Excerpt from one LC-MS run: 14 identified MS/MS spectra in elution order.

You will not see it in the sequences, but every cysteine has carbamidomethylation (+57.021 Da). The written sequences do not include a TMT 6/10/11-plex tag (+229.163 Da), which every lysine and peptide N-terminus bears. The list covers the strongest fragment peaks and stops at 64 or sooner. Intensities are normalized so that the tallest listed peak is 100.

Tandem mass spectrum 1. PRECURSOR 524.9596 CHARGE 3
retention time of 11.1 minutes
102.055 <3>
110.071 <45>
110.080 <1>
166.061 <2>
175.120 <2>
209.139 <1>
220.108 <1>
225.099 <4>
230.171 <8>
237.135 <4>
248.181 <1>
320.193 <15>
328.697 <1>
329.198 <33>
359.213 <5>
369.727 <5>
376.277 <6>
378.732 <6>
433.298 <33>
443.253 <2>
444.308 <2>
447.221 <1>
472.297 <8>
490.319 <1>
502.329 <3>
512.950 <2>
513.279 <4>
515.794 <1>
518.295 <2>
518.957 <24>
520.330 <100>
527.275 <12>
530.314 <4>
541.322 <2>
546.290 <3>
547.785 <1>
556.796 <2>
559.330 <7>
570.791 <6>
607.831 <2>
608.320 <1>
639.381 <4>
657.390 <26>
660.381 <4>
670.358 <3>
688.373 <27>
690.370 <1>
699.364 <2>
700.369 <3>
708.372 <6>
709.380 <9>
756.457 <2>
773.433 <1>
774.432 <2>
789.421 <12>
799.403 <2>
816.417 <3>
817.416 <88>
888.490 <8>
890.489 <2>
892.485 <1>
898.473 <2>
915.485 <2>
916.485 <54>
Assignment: EISEEVHSGK (99%)
Calculated monoisotopic mass: 1571.8561 Da
Precursor neutral mass: 1571.857 Da
Ion assignments: 376.277 (y1), 433.298 (y2), 520.330 (y3), 657.390 (y4), 329.198 (y4(2+)), 756.457 (y5), 378.732 (y5(2+)), 443.253 (y6(2+)), 607.831 (y9(2+)), 359.213 (b1), 472.297 (b2), 559.330 (b3), 688.373 (b4), 817.416 (b5), 916.485 (b6), 527.275 (b7(2+)), 570.791 (b8(2+)), 639.381 (y4-H2O), 320.193 (y4-H2O(2+)), 369.727 (y5-H2O(2+)), 541.322 (b3-H2O), 670.358 (b4-H2O), 799.403 (b5-H2O), 898.473 (b6-H2O), 660.381 (a4), 789.421 (a5), 888.490 (a6), 518.957 (precursor-H2O(3+)), 209.139 (internal-VH-CO), 225.099 (internal-HS), 237.135 (internal-VH), 102.055 (imm(E)), 110.071 (imm(H)), 230.171 (cleaved tag)

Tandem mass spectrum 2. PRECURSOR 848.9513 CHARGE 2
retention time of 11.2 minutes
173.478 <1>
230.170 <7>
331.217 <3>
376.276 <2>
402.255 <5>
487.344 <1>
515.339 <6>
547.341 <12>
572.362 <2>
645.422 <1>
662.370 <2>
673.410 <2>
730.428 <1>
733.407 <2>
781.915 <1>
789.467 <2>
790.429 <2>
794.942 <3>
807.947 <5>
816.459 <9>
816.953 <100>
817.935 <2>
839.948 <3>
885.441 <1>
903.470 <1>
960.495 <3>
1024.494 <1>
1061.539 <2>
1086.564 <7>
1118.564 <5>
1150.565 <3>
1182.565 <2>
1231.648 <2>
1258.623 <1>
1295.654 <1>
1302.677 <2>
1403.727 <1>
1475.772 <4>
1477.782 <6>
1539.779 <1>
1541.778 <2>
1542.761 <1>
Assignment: TALGTGSM(+15.99)ADGNK (99%)
Calculated monoisotopic mass: 1695.8867 Da
Precursor neutral mass: 1695.888 Da
Ion assignments: 376.276 (y1), 547.341 (y3), 662.370 (y4), 733.407 (y5), 1024.494 (y8), 1182.565 (y10), 1295.654 (y11), 331.217 (b1), 402.255 (b2), 515.339 (b3), 572.362 (b4), 673.410 (b5), 730.428 (b6), 1150.565 (b10), 903.470 (y7-CH4SO), 960.495 (y8-CH4SO), 1061.539 (y9-CH4SO), 1118.564 (y10-CH4SO), 1231.648 (y11-CH4SO), 1086.564 (b10-CH4SO), 487.344 (a3), 816.953 (precursor-CH4SO(2+)), 839.948 (precursor-H2O(2+)), 230.170 (cleaved tag)

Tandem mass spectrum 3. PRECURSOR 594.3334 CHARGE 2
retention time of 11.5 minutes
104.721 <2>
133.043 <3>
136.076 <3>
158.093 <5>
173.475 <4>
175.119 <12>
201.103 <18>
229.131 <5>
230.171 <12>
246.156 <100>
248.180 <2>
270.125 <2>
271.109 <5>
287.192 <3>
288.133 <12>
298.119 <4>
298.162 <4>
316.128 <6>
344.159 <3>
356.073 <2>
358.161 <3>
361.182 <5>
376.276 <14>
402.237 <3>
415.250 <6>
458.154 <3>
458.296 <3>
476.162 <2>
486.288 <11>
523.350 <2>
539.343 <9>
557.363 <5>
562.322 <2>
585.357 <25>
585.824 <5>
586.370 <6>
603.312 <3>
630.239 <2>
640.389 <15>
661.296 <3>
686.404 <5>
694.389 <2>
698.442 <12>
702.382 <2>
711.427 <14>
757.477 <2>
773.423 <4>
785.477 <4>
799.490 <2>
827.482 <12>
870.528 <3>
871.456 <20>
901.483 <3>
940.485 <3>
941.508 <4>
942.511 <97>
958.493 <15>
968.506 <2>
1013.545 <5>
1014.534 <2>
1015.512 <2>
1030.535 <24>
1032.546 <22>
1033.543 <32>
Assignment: GQAVLEDAR (99%)
Calculated monoisotopic mass: 1186.6509 Da
Precursor neutral mass: 1186.652 Da
Ion assignments: 175.119 (y1), 246.156 (y2), 361.182 (y3), 603.312 (y5), 702.382 (y6), 773.423 (y7), 901.483 (y8), 287.192 (b1), 415.250 (b2), 486.288 (b3), 585.357 (b4), 698.442 (b5), 827.482 (b6), 942.511 (b7), 1013.545 (b8), 158.093 (y1-NH3), 229.131 (y2-NH3), 344.159 (y3-NH3), 458.296 (a3), 557.363 (a4), 799.490 (a6), 585.824 (precursor-NH3(2+)), 358.161 (internal-LED), 230.171 (cleaved tag)

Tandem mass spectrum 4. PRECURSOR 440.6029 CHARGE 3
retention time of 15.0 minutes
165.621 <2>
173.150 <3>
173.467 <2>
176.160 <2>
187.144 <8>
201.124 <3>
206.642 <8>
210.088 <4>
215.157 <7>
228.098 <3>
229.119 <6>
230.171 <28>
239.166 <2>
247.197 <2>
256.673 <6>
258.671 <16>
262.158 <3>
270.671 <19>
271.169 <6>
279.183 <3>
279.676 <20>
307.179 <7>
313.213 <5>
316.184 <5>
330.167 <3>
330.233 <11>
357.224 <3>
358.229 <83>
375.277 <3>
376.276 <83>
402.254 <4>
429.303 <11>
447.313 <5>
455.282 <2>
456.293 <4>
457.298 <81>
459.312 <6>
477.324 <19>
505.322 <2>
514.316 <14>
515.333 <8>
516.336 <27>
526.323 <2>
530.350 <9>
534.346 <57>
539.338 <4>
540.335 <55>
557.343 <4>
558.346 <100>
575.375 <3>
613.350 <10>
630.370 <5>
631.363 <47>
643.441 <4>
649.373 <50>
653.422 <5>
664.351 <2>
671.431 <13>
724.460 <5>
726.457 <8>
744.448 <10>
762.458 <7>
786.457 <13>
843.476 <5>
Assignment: QVTLDGTK (99%)
Calculated monoisotopic mass: 1318.7862 Da
Precursor neutral mass: 1318.787 Da
Ion assignments: 376.276 (y1), 477.324 (y2), 239.166 (y2(2+)), 534.346 (y3), 649.373 (y4), 762.458 (y5), 358.229 (b1), 457.298 (b2), 558.346 (b3), 671.431 (b4), 786.457 (b5), 843.476 (b6), 459.312 (y2-H2O), 516.336 (y3-H2O), 258.671 (y3-H2O(2+)), 631.363 (y4-H2O), 316.184 (y4-H2O(2+)), 744.448 (y5-H2O), 540.335 (b3-H2O), 653.422 (b4-H2O), 330.233 (a1), 429.303 (a2), 530.350 (a3), 201.124 (internal-VT), 229.119 (internal-LD), 330.167 (internal-TLD), 230.171 (cleaved tag)

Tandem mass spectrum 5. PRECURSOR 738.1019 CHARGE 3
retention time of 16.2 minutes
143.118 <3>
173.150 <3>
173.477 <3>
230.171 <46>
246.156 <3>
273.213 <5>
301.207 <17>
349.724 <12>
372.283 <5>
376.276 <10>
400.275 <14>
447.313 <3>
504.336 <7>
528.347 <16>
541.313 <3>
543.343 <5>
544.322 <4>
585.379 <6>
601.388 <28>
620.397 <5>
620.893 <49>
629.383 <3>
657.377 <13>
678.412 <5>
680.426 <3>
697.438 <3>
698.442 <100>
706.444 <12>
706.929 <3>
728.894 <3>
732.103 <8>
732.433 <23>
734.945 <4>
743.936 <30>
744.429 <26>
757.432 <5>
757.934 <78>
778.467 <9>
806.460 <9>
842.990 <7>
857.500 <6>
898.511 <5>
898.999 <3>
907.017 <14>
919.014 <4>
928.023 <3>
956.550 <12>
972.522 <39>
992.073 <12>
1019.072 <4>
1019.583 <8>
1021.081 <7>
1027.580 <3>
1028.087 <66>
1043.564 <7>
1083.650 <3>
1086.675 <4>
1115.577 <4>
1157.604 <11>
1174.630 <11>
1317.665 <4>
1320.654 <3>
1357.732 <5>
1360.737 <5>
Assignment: AVQESIDANKPPGAK (99%)
Calculated monoisotopic mass: 2211.2832 Da
Precursor neutral mass: 2211.284 Da
Ion assignments: 376.276 (y1), 447.313 (y2), 504.336 (y3), 601.388 (y4), 698.442 (y5), 349.724 (y5(2+)), 585.379 (y7(2+)), 620.893 (y8(2+)), 678.412 (y9(2+)), 734.945 (y10(2+)), 778.467 (y11(2+)), 842.990 (y12(2+)), 907.017 (y13(2+)), 956.550 (y14(2+)), 301.207 (b1), 400.275 (b2), 657.377 (b4), 857.500 (b6), 972.522 (b7), 1043.564 (b8), 1157.604 (b9), 757.934 (b10(2+)), 806.460 (b11(2+)), 919.014 (b14(2+)), 898.511 (y13-NH3(2+)), 273.213 (a1), 372.283 (a2), 629.383 (a4), 732.103 (precursor-H2O(3+)), 732.433 (precursor-NH3(3+)), 543.343 (internal-ANK), 230.171 (cleaved tag)

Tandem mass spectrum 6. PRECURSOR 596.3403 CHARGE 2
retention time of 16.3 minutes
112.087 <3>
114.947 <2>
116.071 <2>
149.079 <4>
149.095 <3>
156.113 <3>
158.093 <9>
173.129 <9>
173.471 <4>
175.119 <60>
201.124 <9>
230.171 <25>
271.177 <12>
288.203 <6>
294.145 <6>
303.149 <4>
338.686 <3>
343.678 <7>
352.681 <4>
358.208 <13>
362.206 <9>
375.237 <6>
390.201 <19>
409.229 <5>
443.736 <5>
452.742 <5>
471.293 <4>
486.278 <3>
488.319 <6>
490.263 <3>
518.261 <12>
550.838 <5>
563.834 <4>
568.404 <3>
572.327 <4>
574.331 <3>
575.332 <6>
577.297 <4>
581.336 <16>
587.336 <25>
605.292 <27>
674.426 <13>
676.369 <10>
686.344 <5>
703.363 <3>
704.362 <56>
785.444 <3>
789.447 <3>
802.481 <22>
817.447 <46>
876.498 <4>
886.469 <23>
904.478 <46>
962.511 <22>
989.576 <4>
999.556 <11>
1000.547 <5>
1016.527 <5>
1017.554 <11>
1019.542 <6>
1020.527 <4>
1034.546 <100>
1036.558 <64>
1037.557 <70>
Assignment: CQSVLSIR (99%)
Calculated monoisotopic mass: 1190.6644 Da
Precursor neutral mass: 1190.666 Da
Ion assignments: 175.119 (y1), 288.203 (y2), 375.237 (y3), 488.319 (y4), 674.426 (y6), 802.481 (y7), 390.201 (b1), 518.261 (b2), 605.292 (b3), 704.362 (b4), 817.447 (b5), 904.478 (b6), 1017.554 (b7), 158.093 (y1-NH3), 271.177 (y2-NH3), 358.208 (y3-NH3), 471.293 (y4-NH3), 686.344 (b4-H2O), 886.469 (b6-H2O), 999.556 (b7-H2O), 362.206 (a1), 490.263 (a2), 577.297 (a3), 676.369 (a4), 789.447 (a5), 587.336 (precursor-H2O(2+)), 173.129 (internal-LS-CO), 201.124 (internal-LS), 112.087 (imm(R-NH3)), 230.171 (cleaved tag)

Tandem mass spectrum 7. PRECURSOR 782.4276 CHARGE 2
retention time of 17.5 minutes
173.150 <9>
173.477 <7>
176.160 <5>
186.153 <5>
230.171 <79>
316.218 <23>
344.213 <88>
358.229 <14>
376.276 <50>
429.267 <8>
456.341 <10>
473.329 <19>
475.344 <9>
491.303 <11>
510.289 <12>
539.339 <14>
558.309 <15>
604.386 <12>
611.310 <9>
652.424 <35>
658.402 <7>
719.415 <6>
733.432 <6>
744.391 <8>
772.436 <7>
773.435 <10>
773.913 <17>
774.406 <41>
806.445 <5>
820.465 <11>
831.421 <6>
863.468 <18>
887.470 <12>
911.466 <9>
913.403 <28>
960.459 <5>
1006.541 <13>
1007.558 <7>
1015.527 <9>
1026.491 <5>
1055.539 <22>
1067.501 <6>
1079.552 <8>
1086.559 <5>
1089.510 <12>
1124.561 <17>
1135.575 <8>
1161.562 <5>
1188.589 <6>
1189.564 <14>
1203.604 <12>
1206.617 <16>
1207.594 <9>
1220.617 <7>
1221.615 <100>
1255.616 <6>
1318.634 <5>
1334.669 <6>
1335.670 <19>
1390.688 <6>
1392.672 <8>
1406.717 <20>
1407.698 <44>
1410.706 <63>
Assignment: QAEWSEEVK (99%)
Calculated monoisotopic mass: 1562.8346 Da
Precursor neutral mass: 1562.841 Da
Ion assignments: 376.276 (y1), 475.344 (y2), 604.386 (y3), 733.432 (y4), 820.465 (y5), 1006.541 (y6), 1135.575 (y7), 1206.617 (y8), 358.229 (b1), 429.267 (b2), 558.309 (b3), 744.391 (b4), 831.421 (b5), 960.459 (b6), 1089.510 (b7), 1188.589 (b8), 773.913 (precursor-NH3(2+)), 230.171 (cleaved tag)

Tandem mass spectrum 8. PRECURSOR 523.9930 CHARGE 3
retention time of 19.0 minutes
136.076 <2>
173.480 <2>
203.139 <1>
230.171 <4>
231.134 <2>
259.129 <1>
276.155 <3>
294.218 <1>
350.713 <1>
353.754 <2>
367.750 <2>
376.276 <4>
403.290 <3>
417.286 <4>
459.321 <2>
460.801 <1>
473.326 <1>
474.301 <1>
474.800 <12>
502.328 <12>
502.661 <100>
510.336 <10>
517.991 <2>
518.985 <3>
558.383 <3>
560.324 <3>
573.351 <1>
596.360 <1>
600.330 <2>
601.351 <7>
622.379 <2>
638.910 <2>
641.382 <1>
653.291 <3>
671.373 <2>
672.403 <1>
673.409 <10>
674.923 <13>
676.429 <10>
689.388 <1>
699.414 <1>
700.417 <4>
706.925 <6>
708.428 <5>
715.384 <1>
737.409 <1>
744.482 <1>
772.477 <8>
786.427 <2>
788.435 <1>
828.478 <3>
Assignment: KFVDVM(+15.99)K (90%)
Calculated monoisotopic mass: 1568.9569 Da
Precursor neutral mass: 1568.957 Da
Ion assignments: 376.276 (y1), 622.379 (y3), 737.409 (y4), 294.218 (b1(2+)), 367.750 (b2(2+)), 417.286 (b3(2+)), 474.800 (b4(2+)), 558.383 (y3-CH4SO), 673.409 (y4-CH4SO), 772.477 (y5-CH4SO), 502.661 (precursor-CH4SO(3+)), 517.991 (precursor-H2O(3+)), 230.171 (cleaved tag)

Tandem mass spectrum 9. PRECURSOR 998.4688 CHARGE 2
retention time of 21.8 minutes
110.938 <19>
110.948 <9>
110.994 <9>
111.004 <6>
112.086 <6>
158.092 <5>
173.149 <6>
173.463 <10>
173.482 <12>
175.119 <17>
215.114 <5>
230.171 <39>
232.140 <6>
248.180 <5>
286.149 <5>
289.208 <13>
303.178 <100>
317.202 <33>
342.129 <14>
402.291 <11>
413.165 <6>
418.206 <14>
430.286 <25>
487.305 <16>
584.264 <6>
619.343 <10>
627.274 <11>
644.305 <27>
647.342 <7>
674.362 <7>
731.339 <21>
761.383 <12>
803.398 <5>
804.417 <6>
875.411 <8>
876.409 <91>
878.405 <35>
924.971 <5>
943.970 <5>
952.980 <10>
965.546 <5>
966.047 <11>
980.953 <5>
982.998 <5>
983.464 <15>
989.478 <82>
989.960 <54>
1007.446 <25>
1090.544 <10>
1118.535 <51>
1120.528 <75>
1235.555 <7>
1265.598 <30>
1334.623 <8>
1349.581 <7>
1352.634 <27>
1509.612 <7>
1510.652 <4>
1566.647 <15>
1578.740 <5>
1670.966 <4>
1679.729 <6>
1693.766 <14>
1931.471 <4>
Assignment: SLGCNDIEFSPEDAGR (99%)
Calculated monoisotopic mass: 1994.9207 Da
Precursor neutral mass: 1994.923 Da
Ion assignments: 175.119 (y1), 232.140 (y2), 303.178 (y3), 418.206 (y4), 644.305 (y6), 731.339 (y7), 878.405 (y8), 1007.446 (y9), 1120.528 (y10), 1235.555 (y11), 1349.581 (y12), 1509.612 (y13), 1566.647 (y14), 1679.729 (y15), 317.202 (b1), 430.286 (b2), 487.305 (b3), 647.342 (b4), 761.383 (b5), 876.409 (b6), 989.478 (b7), 1118.535 (b8), 1265.598 (b9), 1352.634 (b10), 1578.740 (b12), 1693.766 (b13), 158.092 (y1-NH3), 215.114 (y2-NH3), 286.149 (y3-NH3), 627.274 (y6-NH3), 1334.623 (b10-H2O), 289.208 (a1), 402.291 (a2), 619.343 (a4), 1090.544 (a8), 989.960 (precursor-NH3(2+)), 342.129 (internal-PED), 413.165 (internal-PEDA), 112.086 (imm(R-NH3)), 230.171 (cleaved tag)

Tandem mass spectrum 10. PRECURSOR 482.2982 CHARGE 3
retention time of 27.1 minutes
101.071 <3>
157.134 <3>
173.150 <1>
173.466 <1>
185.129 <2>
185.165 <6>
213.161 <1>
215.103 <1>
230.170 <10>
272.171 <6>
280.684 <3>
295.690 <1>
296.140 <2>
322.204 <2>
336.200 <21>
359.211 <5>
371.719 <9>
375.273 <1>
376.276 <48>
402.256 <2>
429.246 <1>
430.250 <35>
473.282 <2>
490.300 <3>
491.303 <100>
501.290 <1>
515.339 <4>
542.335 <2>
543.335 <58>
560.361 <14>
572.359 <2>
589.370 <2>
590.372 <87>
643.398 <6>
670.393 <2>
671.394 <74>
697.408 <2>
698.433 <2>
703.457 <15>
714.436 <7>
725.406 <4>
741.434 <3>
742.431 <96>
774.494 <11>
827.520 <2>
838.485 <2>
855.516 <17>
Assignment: EALQALVDK (99%)
Calculated monoisotopic mass: 1443.8703 Da
Precursor neutral mass: 1443.873 Da
Ion assignments: 376.276 (y1), 491.303 (y2), 590.372 (y3), 295.690 (y3(2+)), 703.457 (y4), 774.494 (y5), 359.211 (b1), 430.250 (b2), 543.335 (b3), 671.394 (b4), 742.431 (b5), 855.516 (b6), 572.359 (y3-H2O), 725.406 (b5-NH3), 838.485 (b6-NH3), 402.256 (a2), 515.339 (a3), 643.398 (a4), 714.436 (a5), 827.520 (a6), 157.134 (internal-AL-CO), 185.129 (internal-AL), 185.165 (internal-LV-CO), 213.161 (internal-LV), 215.103 (internal-VD), 101.071 (imm(Q)), 230.170 (cleaved tag)

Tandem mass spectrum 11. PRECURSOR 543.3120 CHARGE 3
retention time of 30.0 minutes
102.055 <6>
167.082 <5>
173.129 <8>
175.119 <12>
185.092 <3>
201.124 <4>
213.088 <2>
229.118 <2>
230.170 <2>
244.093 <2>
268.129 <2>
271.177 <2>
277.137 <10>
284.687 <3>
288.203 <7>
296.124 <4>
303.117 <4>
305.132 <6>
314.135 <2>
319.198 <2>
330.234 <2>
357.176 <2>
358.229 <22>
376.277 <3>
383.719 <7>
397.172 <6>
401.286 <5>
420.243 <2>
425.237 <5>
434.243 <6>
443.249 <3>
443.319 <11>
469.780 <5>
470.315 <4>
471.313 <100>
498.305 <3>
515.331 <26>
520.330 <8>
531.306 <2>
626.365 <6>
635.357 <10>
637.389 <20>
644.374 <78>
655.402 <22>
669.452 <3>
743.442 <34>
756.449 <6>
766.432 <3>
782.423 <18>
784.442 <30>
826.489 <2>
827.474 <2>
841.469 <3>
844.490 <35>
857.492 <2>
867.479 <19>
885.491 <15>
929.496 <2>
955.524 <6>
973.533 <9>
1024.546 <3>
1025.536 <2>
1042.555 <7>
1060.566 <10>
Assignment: GALPSETVENLLR (99%)
Calculated monoisotopic mass: 1626.9144 Da
Precursor neutral mass: 1626.914 Da
Ion assignments: 175.119 (y1), 288.203 (y2), 401.286 (y3), 515.331 (y4), 644.374 (y5), 743.442 (y6), 844.490 (y7), 973.533 (y8), 1060.566 (y9), 358.229 (b2), 471.313 (b3), 655.402 (b5), 784.442 (b6), 885.491 (b7), 271.177 (y2-NH3), 498.305 (y4-NH3), 626.365 (y5-H2O), 955.524 (y8-H2O), 1042.555 (y9-H2O), 637.389 (b5-H2O), 766.432 (b6-H2O), 867.479 (b7-H2O), 330.234 (a2), 443.319 (a3), 756.449 (a6), 857.492 (a7), 167.082 (internal-PS-H2O), 173.129 (internal-TV-CO), 185.092 (internal-PS), 201.124 (internal-TV), 229.118 (internal-VE), 244.093 (internal-EN), 296.124 (internal-PSE-H2O), 314.135 (internal-PSE), 357.176 (internal-ENL), 102.055 (imm(E)), 230.170 (cleaved tag)

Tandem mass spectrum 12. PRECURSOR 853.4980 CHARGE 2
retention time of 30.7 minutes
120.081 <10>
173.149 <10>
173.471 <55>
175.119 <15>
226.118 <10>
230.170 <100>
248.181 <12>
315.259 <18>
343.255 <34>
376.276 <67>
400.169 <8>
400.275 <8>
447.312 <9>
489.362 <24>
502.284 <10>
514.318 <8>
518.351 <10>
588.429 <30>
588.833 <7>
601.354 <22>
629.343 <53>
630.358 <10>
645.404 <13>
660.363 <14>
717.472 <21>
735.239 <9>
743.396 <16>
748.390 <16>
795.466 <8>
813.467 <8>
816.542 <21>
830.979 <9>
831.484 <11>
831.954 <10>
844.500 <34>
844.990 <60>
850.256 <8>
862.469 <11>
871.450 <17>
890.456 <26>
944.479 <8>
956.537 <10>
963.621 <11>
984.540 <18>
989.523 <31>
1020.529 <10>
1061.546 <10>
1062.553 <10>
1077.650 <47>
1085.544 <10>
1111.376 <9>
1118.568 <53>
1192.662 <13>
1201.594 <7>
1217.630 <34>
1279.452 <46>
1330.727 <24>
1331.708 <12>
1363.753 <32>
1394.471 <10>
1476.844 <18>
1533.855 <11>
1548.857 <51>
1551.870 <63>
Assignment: IGNDNFVEVLK (99%)
Calculated monoisotopic mass: 1704.9816 Da
Precursor neutral mass: 1704.981 Da
Ion assignments: 376.276 (y1), 489.362 (y2), 588.429 (y3), 717.472 (y4), 816.542 (y5), 963.621 (y6), 1077.650 (y7), 1192.662 (y8), 1363.753 (y10), 343.255 (b1), 400.275 (b2), 514.318 (b3), 629.343 (b4), 743.396 (b5), 890.456 (b6), 989.523 (b7), 1118.568 (b8), 1217.630 (b9), 1330.727 (b10), 315.259 (a1), 601.354 (a4), 844.500 (precursor-H2O(2+)), 844.990 (precursor-NH3(2+)), 120.081 (imm(F)), 230.170 (cleaved tag)

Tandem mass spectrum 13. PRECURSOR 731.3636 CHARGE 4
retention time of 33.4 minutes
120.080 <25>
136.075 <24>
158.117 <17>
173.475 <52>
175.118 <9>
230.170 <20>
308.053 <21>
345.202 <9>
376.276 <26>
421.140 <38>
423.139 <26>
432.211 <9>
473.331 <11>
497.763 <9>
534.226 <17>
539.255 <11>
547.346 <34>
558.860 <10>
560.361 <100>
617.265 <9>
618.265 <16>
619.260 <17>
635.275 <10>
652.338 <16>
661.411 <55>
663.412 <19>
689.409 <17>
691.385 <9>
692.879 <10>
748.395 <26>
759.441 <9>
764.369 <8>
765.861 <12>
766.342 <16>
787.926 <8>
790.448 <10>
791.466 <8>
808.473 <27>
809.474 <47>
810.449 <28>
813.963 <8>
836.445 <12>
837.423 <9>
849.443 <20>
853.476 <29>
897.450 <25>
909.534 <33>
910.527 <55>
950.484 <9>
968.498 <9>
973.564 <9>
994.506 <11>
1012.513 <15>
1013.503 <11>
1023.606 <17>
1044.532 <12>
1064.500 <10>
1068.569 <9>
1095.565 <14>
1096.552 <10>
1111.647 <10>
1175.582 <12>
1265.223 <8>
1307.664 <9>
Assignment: VFAFDQGTPVTPGACTFSSAINSYR (90%)
Calculated monoisotopic mass: 2921.4221 Da
Precursor neutral mass: 2921.425 Da
Ion assignments: 175.118 (y1), 539.255 (y4), 652.338 (y5), 897.450 (y8), 1044.532 (y9), 765.861 (y14(2+)), 547.346 (b3), 994.506 (b7), 1095.565 (b8), 1175.582 (b9-NH3), 120.080 (imm(F)), 136.075 (imm(Y)), 230.170 (cleaved tag)

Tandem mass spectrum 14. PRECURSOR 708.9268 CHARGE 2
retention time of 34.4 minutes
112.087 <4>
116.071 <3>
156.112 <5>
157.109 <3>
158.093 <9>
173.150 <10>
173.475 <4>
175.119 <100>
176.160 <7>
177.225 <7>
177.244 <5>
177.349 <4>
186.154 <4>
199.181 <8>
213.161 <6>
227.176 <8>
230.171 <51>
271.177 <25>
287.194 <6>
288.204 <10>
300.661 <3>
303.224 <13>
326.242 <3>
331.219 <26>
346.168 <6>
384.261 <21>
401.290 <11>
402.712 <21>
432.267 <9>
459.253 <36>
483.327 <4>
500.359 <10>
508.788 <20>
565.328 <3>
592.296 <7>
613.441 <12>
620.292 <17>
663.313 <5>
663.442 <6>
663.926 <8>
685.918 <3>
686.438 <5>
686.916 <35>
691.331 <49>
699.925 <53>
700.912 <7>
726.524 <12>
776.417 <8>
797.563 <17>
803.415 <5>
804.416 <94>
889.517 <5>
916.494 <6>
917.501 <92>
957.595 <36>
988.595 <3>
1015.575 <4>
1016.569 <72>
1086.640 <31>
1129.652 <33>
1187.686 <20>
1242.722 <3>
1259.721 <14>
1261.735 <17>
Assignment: TECALLVLLR (99%)
Calculated monoisotopic mass: 1415.8373 Da
Precursor neutral mass: 1415.839 Da
Ion assignments: 175.119 (y1), 288.204 (y2), 401.290 (y3), 500.359 (y4), 613.441 (y5), 726.524 (y6), 797.563 (y7), 957.595 (y8), 1086.640 (y9), 331.219 (b1), 620.292 (b3), 691.331 (b4), 804.416 (b5), 917.501 (b6), 1016.569 (b7), 1129.652 (b8), 157.109 (y1-H2O), 158.093 (y1-NH3), 271.177 (y2-NH3), 384.261 (y3-NH3), 483.327 (y4-NH3), 303.224 (a1), 432.267 (a2), 592.296 (a3), 776.417 (a5), 699.925 (precursor-H2O(2+)), 199.181 (internal-LL-CO), 213.161 (internal-LV), 227.176 (internal-LL), 326.242 (internal-LLV), 112.087 (imm(R-NH3)), 230.171 (cleaved tag)

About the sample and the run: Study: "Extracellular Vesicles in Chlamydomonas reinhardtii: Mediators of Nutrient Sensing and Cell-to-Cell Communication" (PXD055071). The sample derives from Chlamydomonas reinhardtii. The study examines extracellular vesicles released by the green microalga Chlamydomonas reinhardtii at different growth stages and under nitrogen depletion. EV proteomes were compared across logarithmic growth, nitrogen depletion and plateau (stationary) stage cultures, each in triplicate. Cleaved with trypsin. Spectra were recorded on Orbitrap Fusion using HCD fragmentation.